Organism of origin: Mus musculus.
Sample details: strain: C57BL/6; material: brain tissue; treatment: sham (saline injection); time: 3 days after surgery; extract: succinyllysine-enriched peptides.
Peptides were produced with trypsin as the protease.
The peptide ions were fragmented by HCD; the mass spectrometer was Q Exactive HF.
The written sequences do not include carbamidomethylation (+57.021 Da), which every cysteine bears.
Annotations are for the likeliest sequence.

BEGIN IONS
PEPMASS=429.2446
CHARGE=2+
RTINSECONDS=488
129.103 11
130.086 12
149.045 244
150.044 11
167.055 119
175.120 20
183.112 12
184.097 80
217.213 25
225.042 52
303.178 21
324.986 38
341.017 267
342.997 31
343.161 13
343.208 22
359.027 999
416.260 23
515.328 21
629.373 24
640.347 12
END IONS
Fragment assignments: y(1) +R at 175.120, y(3) +GA at 303.178, y(4) +I at 416.260, y(5) +V at 515.328, y(6) +N at 629.373, b(2) +K(succ)N at 343.161
Possible sequences:
1) K(succ)NVIGAR - 0.40
Measured neutral mass: 856.475 Da